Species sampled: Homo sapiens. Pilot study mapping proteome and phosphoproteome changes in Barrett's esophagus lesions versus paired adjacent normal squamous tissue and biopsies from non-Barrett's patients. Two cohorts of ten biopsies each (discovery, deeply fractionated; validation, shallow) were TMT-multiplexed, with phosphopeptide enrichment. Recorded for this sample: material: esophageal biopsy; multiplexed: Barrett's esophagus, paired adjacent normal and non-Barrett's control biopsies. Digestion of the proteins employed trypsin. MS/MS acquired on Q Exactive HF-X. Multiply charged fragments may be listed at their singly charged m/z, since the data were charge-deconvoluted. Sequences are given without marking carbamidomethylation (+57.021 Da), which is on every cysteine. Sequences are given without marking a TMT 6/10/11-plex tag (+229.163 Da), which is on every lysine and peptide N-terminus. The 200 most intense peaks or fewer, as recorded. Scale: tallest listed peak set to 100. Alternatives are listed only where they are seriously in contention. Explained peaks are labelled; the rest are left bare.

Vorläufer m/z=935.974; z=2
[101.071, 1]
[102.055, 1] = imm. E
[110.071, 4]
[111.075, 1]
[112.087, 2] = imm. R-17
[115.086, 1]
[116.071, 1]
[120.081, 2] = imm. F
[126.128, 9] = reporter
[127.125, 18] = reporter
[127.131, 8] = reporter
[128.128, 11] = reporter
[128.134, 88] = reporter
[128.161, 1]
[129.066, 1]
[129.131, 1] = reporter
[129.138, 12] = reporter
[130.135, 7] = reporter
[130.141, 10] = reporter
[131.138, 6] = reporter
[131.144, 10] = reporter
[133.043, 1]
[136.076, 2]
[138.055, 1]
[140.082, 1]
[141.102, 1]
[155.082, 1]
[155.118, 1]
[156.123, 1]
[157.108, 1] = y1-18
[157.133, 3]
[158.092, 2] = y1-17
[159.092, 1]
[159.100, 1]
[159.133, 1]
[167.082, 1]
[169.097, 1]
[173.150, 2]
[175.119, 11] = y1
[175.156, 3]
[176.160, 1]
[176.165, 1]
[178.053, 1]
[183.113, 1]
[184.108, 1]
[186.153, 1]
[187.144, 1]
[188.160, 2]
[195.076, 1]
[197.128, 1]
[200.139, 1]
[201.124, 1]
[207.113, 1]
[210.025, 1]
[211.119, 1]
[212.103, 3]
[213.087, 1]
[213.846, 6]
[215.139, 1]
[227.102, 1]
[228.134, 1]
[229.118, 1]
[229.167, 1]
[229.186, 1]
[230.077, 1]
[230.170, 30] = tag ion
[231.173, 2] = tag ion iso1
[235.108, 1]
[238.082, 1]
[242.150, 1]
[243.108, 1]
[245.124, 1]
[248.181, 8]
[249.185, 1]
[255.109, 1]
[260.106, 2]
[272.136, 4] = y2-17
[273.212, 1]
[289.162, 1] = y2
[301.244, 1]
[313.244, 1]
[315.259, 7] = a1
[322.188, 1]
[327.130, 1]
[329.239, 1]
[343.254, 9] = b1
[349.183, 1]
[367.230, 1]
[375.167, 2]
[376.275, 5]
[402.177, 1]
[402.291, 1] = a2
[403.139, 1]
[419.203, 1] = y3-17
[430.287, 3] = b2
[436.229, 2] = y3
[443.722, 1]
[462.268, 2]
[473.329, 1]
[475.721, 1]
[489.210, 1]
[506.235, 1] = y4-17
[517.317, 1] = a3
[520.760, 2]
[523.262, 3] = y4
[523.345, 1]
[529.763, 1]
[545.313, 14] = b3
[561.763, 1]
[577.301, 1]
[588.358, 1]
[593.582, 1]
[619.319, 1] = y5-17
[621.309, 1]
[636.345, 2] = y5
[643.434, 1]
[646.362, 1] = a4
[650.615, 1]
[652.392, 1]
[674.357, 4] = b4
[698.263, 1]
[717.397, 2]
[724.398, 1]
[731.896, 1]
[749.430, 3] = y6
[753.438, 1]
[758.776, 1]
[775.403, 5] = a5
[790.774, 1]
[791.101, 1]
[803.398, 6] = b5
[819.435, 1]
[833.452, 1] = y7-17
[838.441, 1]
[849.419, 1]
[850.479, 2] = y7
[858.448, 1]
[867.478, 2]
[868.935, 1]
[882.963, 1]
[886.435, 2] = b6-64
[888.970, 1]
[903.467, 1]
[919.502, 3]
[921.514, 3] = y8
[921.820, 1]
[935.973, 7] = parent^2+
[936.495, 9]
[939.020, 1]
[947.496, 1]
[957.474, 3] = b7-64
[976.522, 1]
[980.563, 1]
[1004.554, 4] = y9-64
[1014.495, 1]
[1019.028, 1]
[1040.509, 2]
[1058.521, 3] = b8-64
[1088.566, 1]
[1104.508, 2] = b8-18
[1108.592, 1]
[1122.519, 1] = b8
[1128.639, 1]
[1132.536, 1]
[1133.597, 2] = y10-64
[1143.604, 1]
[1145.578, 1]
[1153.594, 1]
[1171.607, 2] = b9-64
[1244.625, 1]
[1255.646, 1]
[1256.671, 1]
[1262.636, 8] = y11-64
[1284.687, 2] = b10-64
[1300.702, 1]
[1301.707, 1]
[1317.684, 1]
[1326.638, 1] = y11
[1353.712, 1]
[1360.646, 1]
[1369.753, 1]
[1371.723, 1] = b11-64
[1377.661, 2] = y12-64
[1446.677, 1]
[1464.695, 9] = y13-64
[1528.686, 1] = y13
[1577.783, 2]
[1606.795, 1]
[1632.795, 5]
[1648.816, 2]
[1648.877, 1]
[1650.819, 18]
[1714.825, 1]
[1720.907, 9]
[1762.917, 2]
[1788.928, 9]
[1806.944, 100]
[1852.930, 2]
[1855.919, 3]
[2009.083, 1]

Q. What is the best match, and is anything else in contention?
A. LSDEEM[+15.9949]ATILSFNR
P(correct): 99%

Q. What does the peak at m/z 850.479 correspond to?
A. Peak at m/z 850.479, assigned y7: the last 7 residues (TILSFNR), charge 1+.

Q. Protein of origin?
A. Aldo-keto reductase family 1 member B10 (AKR1B10, O60218), residues 281 to 294 (shared; other genes: 1).

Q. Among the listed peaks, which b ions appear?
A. b1, b2, b3, b4, b5 and b8.